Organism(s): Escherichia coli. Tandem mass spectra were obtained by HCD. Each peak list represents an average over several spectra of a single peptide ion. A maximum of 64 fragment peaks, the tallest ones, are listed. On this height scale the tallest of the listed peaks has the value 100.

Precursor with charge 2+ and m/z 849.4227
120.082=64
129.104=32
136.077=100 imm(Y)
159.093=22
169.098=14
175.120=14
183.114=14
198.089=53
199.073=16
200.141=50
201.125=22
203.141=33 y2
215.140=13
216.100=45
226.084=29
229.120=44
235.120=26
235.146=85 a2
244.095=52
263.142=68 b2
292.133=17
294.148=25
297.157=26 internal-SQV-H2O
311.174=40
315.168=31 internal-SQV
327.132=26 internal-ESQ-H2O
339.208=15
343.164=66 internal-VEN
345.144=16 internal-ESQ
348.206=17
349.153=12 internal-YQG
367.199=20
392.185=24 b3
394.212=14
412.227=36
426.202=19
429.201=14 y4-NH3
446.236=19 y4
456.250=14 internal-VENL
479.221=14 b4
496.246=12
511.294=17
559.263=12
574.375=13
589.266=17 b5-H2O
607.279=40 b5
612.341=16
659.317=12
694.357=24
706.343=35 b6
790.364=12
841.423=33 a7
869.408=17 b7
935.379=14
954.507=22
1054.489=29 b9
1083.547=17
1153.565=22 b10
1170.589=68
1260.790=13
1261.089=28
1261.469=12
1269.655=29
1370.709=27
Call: YVESQVYQGVVENLA
Reliability: very strong, 99%
Not ruled out: nothing close
Molecular formula: C76H116N18O26
Matched intensity: 41%
Backbone bonds with an ion: 10 of 14
Organism: Escherichia coli
Order not shown by the fragments: Y1-V2, Q8-G9, E12-N13, L14-A15